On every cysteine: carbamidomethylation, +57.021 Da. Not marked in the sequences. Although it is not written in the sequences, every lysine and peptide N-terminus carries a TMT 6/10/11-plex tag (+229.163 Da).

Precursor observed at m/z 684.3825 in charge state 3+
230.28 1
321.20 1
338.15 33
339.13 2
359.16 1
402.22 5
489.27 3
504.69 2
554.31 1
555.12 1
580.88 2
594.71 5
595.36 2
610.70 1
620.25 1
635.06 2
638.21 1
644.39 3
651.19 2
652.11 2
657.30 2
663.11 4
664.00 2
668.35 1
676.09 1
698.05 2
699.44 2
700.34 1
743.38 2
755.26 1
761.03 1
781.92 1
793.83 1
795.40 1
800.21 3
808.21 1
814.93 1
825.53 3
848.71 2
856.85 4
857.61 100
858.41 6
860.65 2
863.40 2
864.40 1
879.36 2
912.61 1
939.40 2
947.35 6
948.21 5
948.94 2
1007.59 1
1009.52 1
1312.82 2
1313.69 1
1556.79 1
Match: GDSPASSKPISIN(+0.98)YR
Assignment confidence: high, 99%
PTMs: deamidation on N13 | Formula: C84[13C]8H149N21[15N]2O29 | Calculated monoisotopic mass: 2050.1101 Da | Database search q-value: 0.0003 | Protein: Fibronectin (FN1, P02751)
Fragment assignments:
- 338.15: y2
- 402.22: b2
- 489.27: b3
- 594.71: b8(2+)
- 698.05: y10(2+)
- 743.38: b11(2+)
- 800.21: b12(2+)
- 825.53: y13(2+)
- 857.61: b13(2+)

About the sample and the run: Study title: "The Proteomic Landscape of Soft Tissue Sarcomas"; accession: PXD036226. The sample was taken from Homo sapiens. For digestion, trypsin was used. Setup: Orbitrap Fusion Lumos, CID. MS2 resolution: low (0.5 m/z tolerance).